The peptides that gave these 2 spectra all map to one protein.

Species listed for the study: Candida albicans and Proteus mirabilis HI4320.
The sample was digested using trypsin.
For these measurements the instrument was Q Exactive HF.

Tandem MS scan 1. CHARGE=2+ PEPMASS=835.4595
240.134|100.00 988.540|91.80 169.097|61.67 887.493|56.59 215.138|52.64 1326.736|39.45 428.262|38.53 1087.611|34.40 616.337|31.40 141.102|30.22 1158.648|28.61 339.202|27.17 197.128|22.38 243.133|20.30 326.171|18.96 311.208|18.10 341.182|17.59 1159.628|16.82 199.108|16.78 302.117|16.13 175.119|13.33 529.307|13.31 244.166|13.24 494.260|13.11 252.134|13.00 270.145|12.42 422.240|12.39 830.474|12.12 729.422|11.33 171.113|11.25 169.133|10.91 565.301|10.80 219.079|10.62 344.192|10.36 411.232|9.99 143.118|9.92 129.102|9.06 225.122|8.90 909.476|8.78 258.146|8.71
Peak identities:
240.134,int(PAA)
988.540,y10
169.097,int(PA)
887.493,y9
215.138,a2
1326.736,y14
428.262,y4
1087.611,y11
616.337,y6
141.102,int(PA-28)
1158.648,y12
339.202,int(PAAV)
197.128,int(PV)
243.133,b2
326.171,b3-18
341.182,int(TPAA)
199.108,int(TP)
175.119,y1
529.307,y5
494.260,b5-18
252.134,int(TPA-18)
270.145,int(TPA)
830.474,y8
729.422,y7
171.113,int(AV)
169.133,int(PV-28)
565.301,b6-18
411.232,y4-17
143.118,int(AV-28)
225.122,b2-18
258.146,int(VTG)
Match: ELTPAAVTGTLSTPVGR, probability 99%

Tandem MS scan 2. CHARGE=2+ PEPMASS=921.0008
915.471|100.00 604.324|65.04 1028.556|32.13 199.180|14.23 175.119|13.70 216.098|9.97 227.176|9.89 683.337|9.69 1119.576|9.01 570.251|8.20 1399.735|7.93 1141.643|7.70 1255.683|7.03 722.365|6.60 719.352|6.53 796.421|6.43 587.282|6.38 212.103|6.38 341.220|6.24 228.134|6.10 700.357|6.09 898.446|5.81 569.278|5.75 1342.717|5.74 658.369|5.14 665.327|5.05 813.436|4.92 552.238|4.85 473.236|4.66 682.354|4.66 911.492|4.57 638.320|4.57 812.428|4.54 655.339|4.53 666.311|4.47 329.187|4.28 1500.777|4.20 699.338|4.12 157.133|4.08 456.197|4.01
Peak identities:
915.471,y8
604.324,y5
1028.556,y9
199.180,a2
175.119,y1
216.098,int(NT)
227.176,b2
683.337,b7-17
1399.735,y13
1141.643,y10
1255.683,y11
719.352,y6
796.421,b8-17
341.220,b3
228.134,int(LN)
700.357,b7
898.446,y8-17
1342.717,y12
682.354,b7-18
1500.777,y14
Match: ILNTGSNIIPVDGLC(cam)VR, probability 99%

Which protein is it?
Aspartate-semialdehyde dehydrogenase (asd, B4F0U9, Proteus mirabilis).

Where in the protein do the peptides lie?
ILNTGSNIIPVDGLCVR (252-268), ELTPAAVTGTLSTPVGR (316-332).

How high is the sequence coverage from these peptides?
34/368 residues (9%).